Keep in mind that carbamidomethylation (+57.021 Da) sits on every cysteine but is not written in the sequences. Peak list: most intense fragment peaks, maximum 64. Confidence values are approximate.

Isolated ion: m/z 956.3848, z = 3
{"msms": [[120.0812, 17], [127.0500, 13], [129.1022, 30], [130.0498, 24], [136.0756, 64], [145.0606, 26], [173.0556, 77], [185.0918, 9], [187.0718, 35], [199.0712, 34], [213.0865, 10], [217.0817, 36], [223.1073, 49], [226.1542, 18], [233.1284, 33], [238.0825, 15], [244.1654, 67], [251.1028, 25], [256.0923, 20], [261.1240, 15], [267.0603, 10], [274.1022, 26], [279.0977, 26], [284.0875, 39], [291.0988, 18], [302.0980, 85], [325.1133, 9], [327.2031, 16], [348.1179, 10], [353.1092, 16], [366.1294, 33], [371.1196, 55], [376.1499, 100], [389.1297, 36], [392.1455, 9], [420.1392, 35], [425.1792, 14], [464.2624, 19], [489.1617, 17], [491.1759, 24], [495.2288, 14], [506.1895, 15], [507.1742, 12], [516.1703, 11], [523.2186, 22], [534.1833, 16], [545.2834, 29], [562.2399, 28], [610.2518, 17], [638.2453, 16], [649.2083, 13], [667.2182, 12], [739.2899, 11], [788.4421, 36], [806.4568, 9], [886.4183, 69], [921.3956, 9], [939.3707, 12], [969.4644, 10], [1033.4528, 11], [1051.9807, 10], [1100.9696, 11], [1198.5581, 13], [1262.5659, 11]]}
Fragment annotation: 244.1654 y2, 425.1792 y3, 562.2399 y4, 886.4183 y7, 1033.4528 y8, 1262.5659 y10, 1100.9696 y18^2, 173.0556 b2, 302.0980 b3, 389.1297 b4, 667.2182 b6, 129.1022 y1-18, 226.1542 y2-18, 327.2031 y3-98, 464.2624 y4-98, 788.4421 y7-98, 1198.5581 y10-64, 1051.9807 y18-98^2, 284.0875 b3-18, 371.1196 b4-18, 534.1833 b5-18, 649.2083 b6-18, 145.0606 a2, 274.1022 a3, 185.0918 int DP-28, 187.0718 int GE, 199.0712 int ES-18, 213.0865 int DP, 217.0817 int ES, 223.1073 int SY-28, 233.1284 int PY-28, 251.1028 int SY, 261.1240 int PY, 279.0977 int YD, 348.1179 int SYD-18, 366.1294 int SYD, 376.1499 int YDP, 491.1759 int DPYD, 506.1895 int ETQM[Oxidation], 523.2186 int PYDF, 610.2518 int PYDFS, 739.2899 int PYDFSE, 120.0812 immonium F, 136.0756 immonium Y
Candidates, best first:
  DGESYDPYDFSEAETQM[Oxidation]PQVHT[Phospho]PK: 0.90
Mods: oxidation on M17 and phosphorylation on T22
Precursor error: +0.3 ppm
Explained intensity: 81%
Backbone bonds with an ion: 10 of 23
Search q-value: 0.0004
Neutral mass: 2866.133 Da

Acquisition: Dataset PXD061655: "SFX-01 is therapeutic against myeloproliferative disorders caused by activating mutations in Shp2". Sample organism: Mus musculus. The sample: material: CD11b+ myeloid bone marrow cells; genotype: Ptpn11 D61G heterozygous; time: 2 h; medium: serum-free medium; extract: TiO2-enriched phosphopeptides. Digested with trypsin. Instrument: Q Exactive.